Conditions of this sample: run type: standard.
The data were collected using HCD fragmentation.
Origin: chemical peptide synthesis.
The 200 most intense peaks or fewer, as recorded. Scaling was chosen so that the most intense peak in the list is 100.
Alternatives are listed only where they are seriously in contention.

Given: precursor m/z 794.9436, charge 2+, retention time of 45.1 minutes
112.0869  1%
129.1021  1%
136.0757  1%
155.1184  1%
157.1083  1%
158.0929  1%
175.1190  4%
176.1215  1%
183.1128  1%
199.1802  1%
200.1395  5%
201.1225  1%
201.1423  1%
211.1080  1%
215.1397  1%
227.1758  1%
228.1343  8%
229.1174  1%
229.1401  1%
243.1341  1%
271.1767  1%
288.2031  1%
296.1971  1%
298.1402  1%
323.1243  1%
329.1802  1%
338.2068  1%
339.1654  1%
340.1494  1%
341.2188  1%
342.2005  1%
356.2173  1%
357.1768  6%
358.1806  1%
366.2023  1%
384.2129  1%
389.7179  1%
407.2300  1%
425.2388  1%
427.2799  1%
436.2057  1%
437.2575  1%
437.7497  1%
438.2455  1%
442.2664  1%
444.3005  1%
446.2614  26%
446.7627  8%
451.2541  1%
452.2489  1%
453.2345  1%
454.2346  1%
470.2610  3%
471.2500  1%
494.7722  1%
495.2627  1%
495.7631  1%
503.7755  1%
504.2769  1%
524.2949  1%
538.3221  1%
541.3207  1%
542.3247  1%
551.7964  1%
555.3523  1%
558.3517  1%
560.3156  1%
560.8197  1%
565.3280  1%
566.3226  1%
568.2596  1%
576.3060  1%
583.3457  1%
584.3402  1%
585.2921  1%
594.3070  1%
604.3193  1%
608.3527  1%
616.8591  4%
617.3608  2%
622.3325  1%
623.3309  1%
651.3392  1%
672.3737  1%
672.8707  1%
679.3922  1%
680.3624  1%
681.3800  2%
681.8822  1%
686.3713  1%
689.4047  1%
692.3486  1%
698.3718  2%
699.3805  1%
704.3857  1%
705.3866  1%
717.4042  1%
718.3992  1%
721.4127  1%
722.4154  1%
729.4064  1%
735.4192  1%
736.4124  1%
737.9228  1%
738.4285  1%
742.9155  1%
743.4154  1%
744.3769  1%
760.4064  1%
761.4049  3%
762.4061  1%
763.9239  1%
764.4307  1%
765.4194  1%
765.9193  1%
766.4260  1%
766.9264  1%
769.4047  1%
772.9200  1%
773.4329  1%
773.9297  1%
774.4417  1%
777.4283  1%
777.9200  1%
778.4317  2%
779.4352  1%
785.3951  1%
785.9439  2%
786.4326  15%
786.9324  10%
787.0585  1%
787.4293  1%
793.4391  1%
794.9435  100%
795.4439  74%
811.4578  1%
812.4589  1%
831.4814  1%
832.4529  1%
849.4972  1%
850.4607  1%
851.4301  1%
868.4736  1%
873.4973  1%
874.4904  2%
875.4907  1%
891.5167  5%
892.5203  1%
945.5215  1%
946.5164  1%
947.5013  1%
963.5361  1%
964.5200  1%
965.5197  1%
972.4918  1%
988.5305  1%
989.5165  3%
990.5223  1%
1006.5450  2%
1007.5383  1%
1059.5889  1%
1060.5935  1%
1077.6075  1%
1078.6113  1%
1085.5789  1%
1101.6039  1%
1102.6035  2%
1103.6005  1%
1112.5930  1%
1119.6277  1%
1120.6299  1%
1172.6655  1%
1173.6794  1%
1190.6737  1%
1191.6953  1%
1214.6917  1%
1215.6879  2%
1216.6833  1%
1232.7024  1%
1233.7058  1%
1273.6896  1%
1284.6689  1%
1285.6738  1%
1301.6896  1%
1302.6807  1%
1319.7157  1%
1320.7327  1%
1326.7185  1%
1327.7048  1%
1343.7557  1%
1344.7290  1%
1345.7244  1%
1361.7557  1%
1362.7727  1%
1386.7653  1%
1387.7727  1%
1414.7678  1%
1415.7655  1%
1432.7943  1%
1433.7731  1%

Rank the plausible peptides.
NLELLDLGYNRIR
Certainty: high
Lower-ranked matches: none in contention

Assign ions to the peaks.
imm. R-NH3: 112.0869
imm. Y: 136.0757
y1-H2O: 157.1083
y1-NH3: 158.0929
y1: 175.1190
y1 isotope: 176.1215
internal-LL-CO: 199.1802
a2: 200.1395
internal-LD-CO: 201.1225
a2 isotope: 201.1423
b2-NH3: 211.1080
internal-LE-CO: 215.1397
internal-LL: 227.1758
b2: 228.1343
internal-LD: 229.1174
b2 isotope: 229.1401
internal-LE: 243.1341
y2-NH3: 271.1767
y2: 288.2031
a3: 329.1802
internal-LEL-H2O: 338.2068
b3-H2O: 339.1654
b3-NH3: 340.1494
internal-LLD: 342.2005
internal-LEL: 356.2173
b3: 357.1768
b3 isotope: 358.1806
y6^2: 389.7179
y3-NH3: 427.2799
y7-NH3^2: 437.7497
a4: 442.2664
y3: 444.3005
y7^2: 446.2614
y7^2 isotope: 446.7627
b4-H2O: 452.2489
b4-NH3: 453.2345
b4-NH3 isotope: 454.2346
b4: 470.2610
y8-H2O^2: 494.7722
y8-NH3^2: 495.2627
y8-NH3^2 isotope: 495.7631
y8^2: 503.7755
y8^2 isotope: 504.2769
y4-NH3: 541.3207
y4-NH3 isotope: 542.3247
a5: 555.3523
y4: 558.3517
y9^2: 560.3156
y9^2 isotope: 560.8197
b5-NH3: 566.3226
b5: 583.3457
y10^2: 616.8591
y10^2 isotope: 617.3608
y11-H2O^2: 672.3737
y11-NH3^2: 672.8707
b6-H2O: 680.3624
y11^2: 681.3800
y11^2 isotope: 681.8822
b6: 698.3718
b6 isotope: 699.3805
y5-NH3: 704.3857
y5-NH3 isotope: 705.3866
y5: 721.4127
y5 isotope: 722.4154
y12-NH3^2: 729.4064
y12^2: 737.9228
y12^2 isotope: 738.4285
y6-NH3: 761.4049
y6-NH3 isotope: 762.4061
y6: 778.4317
y6 isotope: 779.4352
precursor-H2O^2: 785.9439
precursor-NH3^2: 786.4326
precursor-NH3^2 isotope: 786.9324
precursor-NH3^2 2nd isotope: 787.4293
precursor^2: 794.9435
precursor^2 isotope: 795.4439
b7: 811.4578
b7 isotope: 812.4589
b8-H2O: 850.4607
b8: 868.4736
y7-NH3: 874.4904
y7-NH3 isotope: 875.4907
y7: 891.5167
y7 isotope: 892.5203
y8-H2O: 988.5305
y8-NH3: 989.5165
y8-NH3 isotope: 990.5223
y8: 1006.5450
y9-NH3: 1102.6035
y9-NH3 isotope: 1103.6005
y9: 1119.6277
y9 isotope: 1120.6299
y10-H2O: 1214.6917
y10-NH3: 1215.6879
y10-NH3 isotope: 1216.6833
y10: 1232.7024
y10 isotope: 1233.7058
a11: 1273.6896
b11-NH3: 1284.6689
b11-NH3 isotope: 1285.6738
b11: 1301.6896
y11-NH3: 1344.7290
y11-NH3 isotope: 1345.7244
y11: 1361.7557
a12: 1386.7653
a12 isotope: 1387.7727
b12: 1414.7678
b12 isotope: 1415.7655

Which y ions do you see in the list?
y1, y2, y3, y4, y5, y6, y7, y8, y9, y10, y11 and y12.

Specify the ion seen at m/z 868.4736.
m/z 868.4736 is due to b8, that is, the first 8 residues (NLELLDLG), charge 1+.

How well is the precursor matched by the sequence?
That is an error of -0.4 ppm, since the calculated m/z is 794.9439.

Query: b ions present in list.
b2, b3, b4, b5, b6, b7, b8, b11 and b12.